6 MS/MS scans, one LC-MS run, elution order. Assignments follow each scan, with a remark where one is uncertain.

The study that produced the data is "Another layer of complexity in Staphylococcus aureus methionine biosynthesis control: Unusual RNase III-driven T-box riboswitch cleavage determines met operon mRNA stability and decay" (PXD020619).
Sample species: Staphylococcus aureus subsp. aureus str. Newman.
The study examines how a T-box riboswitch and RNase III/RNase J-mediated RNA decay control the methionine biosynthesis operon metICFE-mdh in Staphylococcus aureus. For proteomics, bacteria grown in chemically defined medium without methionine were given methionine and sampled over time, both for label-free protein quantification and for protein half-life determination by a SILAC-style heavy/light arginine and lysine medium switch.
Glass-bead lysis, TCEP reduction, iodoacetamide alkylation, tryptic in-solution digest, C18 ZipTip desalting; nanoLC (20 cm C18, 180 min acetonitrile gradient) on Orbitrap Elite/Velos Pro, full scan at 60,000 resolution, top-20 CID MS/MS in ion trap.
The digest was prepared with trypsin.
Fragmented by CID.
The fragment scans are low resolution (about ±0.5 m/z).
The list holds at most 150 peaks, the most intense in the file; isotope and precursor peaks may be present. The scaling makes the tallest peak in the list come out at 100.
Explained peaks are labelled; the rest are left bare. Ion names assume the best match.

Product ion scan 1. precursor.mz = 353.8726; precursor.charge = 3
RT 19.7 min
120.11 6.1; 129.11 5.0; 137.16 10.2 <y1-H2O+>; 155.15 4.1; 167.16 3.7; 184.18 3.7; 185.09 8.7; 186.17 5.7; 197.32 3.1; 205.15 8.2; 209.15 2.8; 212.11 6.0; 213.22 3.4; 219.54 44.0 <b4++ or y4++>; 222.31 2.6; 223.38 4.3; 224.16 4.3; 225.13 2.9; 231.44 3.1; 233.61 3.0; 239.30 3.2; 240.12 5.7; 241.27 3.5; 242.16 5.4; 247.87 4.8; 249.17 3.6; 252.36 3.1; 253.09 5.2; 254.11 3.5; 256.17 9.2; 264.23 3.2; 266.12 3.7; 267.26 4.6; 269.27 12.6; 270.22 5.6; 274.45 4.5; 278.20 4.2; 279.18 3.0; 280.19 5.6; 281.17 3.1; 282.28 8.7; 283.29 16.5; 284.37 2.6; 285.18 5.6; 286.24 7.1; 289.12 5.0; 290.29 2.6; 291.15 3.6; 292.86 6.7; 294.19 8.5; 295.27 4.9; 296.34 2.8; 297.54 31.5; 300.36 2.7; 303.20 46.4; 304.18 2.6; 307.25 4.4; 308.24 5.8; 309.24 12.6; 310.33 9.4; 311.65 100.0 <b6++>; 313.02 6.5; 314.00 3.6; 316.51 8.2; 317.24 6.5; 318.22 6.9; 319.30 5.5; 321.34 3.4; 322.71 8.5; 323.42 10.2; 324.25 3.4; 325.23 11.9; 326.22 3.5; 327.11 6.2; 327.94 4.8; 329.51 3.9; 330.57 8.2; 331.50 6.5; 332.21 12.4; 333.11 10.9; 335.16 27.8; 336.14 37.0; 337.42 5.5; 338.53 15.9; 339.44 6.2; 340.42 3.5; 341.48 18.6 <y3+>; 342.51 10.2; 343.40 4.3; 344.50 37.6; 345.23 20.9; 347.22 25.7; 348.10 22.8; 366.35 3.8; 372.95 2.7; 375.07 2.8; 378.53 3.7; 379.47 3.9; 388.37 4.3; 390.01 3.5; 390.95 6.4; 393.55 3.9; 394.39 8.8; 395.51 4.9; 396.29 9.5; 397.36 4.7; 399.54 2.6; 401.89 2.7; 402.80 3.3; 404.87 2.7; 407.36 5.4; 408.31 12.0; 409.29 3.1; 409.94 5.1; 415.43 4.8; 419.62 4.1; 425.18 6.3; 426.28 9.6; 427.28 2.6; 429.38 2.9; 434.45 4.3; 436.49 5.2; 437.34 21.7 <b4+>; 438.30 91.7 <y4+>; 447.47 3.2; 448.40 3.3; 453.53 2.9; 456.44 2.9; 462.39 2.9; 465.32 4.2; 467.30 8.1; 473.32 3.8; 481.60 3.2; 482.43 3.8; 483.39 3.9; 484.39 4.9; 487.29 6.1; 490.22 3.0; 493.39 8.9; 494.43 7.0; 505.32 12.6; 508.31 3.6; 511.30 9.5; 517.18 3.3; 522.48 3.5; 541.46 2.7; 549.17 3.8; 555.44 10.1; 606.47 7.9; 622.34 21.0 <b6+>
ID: SHIVGQPVSK[+8.0142]
Chance of being right: 99%
Alternatives: -
PTMs: a heavy SILAC label on K10

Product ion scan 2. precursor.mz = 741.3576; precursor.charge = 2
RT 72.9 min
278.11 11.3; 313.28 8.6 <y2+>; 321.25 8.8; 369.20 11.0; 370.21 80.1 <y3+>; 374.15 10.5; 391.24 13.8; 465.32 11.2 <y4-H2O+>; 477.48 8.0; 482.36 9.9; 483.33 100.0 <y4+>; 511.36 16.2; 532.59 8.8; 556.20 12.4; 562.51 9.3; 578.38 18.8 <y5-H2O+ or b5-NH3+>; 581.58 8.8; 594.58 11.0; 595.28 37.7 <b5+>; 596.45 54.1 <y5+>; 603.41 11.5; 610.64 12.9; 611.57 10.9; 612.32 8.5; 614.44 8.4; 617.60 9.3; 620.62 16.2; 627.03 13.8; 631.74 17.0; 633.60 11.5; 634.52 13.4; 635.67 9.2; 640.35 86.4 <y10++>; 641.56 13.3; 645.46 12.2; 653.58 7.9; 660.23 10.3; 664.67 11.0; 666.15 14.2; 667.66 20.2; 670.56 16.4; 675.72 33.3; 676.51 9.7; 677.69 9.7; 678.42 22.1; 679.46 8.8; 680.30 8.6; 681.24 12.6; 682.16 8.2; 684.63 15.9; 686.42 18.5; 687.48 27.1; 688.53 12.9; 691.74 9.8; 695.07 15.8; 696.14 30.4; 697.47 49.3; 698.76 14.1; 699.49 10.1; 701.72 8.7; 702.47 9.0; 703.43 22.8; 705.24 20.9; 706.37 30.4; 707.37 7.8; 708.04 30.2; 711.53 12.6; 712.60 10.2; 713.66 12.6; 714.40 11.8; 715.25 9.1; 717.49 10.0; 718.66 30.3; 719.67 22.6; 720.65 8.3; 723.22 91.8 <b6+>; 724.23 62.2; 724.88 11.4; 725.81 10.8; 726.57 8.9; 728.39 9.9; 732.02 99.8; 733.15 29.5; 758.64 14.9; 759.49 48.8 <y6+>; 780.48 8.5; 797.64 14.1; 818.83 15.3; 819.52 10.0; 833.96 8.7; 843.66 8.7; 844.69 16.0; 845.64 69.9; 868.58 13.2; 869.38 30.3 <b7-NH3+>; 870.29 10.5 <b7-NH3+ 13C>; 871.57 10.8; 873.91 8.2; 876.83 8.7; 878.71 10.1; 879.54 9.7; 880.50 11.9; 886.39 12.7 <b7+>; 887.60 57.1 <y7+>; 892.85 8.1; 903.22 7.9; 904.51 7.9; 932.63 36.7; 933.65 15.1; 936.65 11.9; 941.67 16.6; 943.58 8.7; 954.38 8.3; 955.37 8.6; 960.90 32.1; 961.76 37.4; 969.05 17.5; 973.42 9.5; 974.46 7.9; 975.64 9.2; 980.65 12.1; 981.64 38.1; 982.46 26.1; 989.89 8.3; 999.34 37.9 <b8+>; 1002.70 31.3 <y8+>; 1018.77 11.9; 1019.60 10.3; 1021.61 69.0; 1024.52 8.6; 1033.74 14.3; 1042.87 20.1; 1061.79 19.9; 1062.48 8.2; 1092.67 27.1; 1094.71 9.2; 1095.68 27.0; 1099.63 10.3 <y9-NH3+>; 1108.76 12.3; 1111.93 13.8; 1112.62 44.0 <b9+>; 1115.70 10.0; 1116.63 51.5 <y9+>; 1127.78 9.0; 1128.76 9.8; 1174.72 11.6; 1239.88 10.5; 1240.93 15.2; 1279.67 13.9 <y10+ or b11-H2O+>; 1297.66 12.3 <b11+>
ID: MAYNDQYIIGQR[+10.0083]
Chance of being right: 99%
Alternatives: -
PTMs: a heavy SILAC label on R12

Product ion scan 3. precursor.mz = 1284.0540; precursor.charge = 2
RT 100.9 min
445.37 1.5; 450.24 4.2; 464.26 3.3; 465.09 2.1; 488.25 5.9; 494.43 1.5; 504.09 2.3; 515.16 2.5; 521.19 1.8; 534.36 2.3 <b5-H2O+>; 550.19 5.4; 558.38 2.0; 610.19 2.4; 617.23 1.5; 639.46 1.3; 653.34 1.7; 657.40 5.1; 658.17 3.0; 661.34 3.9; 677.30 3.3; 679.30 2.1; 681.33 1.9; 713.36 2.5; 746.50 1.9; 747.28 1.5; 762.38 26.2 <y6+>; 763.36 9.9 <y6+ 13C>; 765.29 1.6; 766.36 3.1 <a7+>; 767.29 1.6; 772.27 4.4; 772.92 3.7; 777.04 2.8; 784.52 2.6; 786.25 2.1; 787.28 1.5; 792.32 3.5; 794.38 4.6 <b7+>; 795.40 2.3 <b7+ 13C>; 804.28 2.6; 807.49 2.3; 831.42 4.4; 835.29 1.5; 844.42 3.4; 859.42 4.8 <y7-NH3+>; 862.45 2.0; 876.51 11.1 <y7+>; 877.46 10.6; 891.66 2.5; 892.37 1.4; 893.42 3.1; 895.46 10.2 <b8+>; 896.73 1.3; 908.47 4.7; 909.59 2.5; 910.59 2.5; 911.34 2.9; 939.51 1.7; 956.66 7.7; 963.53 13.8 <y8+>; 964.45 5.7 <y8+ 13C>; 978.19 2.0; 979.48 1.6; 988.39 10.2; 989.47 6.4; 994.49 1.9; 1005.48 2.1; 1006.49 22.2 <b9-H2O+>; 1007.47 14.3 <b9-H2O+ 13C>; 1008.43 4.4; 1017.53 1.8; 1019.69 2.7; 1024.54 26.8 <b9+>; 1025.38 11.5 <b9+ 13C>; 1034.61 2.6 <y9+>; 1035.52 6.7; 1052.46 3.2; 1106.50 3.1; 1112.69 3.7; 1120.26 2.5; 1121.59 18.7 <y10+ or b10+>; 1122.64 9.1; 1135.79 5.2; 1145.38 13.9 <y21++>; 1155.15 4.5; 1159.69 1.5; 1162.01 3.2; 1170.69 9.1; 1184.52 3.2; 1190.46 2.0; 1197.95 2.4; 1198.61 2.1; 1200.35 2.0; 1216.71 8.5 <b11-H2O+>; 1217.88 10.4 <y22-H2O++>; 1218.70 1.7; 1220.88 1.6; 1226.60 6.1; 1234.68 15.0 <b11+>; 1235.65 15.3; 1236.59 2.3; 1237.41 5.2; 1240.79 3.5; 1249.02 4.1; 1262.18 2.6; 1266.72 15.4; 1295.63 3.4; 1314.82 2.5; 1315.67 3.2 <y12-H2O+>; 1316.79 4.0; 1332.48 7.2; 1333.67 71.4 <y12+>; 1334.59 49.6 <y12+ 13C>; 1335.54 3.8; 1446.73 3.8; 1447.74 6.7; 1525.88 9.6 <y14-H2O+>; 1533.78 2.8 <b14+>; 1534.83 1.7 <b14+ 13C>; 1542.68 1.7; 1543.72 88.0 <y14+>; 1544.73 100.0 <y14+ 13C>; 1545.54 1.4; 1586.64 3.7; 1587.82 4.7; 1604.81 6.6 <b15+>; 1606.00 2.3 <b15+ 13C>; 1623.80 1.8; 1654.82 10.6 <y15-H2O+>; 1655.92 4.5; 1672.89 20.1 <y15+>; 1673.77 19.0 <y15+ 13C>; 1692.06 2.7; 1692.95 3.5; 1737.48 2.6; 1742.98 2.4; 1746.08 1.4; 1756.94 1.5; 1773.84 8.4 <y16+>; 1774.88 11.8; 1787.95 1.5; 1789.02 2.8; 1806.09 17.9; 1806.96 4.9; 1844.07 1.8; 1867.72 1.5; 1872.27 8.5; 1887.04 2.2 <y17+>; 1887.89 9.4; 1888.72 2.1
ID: DYGESELTEPLPDSASNPDSDYR[+10.0083]
Chance of being right: 99%
Alternatives: -
PTMs: a heavy SILAC label on R23

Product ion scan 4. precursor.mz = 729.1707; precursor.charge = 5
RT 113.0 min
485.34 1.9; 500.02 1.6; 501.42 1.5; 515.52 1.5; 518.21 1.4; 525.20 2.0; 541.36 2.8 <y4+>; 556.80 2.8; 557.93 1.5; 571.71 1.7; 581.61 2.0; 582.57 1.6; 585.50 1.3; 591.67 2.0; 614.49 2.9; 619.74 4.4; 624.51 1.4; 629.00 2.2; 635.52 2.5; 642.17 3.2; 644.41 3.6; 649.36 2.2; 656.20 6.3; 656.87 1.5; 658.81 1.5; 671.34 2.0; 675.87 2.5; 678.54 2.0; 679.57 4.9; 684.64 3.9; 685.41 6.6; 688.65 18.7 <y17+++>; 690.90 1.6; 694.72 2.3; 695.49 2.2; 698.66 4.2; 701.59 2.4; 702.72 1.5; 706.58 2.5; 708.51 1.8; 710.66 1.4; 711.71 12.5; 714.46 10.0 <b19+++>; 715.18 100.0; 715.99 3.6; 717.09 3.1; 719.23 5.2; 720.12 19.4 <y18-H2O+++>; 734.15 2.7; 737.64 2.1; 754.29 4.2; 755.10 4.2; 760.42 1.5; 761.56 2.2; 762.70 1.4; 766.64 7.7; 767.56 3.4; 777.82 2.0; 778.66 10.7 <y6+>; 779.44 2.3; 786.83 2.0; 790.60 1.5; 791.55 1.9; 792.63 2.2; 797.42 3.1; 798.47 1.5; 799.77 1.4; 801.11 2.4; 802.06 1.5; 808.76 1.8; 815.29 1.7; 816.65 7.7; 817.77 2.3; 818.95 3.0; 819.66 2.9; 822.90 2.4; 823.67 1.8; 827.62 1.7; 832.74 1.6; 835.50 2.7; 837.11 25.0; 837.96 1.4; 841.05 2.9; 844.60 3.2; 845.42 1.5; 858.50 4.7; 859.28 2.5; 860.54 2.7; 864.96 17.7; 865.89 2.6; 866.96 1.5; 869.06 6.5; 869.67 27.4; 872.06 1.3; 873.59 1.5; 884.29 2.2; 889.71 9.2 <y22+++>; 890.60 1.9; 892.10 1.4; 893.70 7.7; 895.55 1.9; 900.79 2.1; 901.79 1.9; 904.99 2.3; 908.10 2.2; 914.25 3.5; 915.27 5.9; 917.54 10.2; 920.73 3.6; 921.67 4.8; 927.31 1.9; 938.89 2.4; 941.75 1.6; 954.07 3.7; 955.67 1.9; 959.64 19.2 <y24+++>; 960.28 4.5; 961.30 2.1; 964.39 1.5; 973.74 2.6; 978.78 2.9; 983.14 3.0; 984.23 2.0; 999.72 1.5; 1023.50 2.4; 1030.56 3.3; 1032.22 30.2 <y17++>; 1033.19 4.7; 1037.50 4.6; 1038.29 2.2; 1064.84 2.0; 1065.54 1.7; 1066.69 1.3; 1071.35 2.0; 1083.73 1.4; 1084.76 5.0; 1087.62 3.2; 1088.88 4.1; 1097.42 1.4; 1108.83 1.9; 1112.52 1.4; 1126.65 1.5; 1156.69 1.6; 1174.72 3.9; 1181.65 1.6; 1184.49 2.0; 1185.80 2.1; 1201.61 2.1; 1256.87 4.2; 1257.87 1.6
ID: APEAYPHPIYNNVLPHIDVFLENGYTK[+8.0142]EEQK[+8.0142]
Chance of being right: 99%
Alternatives: -
PTMs: a heavy SILAC label on K27 and a heavy SILAC label on K31

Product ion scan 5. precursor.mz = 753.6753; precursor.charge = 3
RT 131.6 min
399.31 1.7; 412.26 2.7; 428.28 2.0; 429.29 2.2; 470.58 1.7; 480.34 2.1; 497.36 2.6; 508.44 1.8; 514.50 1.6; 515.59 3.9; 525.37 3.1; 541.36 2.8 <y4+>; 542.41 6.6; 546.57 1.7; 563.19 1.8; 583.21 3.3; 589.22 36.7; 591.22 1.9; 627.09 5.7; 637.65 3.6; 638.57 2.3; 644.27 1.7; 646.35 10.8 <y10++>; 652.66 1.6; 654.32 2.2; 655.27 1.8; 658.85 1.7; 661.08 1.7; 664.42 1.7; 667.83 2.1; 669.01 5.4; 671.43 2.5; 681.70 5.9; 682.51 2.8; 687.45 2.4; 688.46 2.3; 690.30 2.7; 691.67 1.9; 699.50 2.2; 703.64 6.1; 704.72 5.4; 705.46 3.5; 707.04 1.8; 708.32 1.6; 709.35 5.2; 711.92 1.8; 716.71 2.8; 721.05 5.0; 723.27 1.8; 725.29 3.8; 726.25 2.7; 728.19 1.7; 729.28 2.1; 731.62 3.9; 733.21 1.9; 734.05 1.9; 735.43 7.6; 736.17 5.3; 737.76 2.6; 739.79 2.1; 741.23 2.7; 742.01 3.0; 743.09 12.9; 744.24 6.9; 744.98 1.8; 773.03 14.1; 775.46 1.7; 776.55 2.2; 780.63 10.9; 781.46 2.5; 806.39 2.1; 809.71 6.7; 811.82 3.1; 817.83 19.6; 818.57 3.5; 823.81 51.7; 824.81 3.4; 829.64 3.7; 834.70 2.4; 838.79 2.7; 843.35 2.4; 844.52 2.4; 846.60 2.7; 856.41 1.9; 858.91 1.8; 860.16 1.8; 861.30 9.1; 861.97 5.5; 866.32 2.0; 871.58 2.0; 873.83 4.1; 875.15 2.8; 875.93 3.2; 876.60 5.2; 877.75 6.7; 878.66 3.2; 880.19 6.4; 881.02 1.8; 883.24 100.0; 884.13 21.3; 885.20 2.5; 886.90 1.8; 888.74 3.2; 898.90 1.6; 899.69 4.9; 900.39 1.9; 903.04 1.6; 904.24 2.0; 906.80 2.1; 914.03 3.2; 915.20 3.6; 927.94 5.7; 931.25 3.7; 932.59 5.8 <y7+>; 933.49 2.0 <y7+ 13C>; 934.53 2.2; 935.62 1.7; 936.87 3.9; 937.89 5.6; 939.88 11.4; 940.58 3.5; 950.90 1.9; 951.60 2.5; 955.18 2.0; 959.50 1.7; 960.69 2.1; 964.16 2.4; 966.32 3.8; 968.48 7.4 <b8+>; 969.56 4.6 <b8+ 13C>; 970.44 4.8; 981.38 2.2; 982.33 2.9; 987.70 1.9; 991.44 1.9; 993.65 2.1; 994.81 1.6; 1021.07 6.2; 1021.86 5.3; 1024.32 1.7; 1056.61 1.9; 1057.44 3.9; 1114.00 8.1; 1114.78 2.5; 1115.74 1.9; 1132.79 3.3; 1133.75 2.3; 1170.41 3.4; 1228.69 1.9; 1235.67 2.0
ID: NYMTQQMAPYVDEFIENR[+10.0083]
Chance of being right: 35%
Alternatives: -

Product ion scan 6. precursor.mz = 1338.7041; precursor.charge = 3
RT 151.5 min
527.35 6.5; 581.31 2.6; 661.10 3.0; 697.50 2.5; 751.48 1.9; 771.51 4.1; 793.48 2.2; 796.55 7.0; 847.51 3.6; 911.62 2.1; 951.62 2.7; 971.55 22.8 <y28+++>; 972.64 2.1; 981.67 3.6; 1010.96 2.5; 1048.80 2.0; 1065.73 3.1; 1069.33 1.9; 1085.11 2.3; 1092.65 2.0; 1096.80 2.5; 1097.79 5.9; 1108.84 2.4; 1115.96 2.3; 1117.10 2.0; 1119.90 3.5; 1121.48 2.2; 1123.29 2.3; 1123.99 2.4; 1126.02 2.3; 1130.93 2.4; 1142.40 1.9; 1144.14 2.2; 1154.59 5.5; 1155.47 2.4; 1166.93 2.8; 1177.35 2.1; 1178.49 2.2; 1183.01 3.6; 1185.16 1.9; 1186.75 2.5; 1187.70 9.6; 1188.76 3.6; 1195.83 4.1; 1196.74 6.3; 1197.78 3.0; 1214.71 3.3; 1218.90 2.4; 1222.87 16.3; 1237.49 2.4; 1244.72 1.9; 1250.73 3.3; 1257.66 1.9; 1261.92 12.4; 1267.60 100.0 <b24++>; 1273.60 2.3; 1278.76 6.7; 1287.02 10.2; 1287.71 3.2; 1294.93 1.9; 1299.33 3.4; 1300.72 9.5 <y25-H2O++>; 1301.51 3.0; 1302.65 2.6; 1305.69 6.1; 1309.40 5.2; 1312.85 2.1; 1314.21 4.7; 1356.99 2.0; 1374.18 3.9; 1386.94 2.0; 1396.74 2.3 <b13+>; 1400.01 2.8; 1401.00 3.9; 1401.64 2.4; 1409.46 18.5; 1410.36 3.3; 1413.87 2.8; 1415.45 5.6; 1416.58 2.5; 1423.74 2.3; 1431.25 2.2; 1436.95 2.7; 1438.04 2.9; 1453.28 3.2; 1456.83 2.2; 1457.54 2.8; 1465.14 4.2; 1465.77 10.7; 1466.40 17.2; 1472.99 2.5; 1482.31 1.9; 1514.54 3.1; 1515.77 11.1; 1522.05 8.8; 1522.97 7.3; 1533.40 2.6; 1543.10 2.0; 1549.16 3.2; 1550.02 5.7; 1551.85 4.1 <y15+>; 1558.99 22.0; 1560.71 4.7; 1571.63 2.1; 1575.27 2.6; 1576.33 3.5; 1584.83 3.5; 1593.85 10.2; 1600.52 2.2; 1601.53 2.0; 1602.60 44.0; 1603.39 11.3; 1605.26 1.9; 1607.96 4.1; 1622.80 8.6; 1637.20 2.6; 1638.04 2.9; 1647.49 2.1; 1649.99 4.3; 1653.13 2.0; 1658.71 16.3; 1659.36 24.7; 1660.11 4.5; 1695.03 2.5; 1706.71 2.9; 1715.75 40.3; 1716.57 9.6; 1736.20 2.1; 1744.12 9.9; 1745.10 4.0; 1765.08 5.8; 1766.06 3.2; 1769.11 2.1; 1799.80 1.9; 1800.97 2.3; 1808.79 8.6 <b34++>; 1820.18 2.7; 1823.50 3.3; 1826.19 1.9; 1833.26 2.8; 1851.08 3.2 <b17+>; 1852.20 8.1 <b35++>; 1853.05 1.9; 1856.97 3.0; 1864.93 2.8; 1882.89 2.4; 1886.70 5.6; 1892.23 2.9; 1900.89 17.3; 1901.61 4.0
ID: SNNGLSM[+15.9949]VPWGTK[+8.0142]NQVILTGNNIAQGTFNATK[+8.0142]QVSVGK[+8.0142]
Chance of being right: 45%
Alternatives: -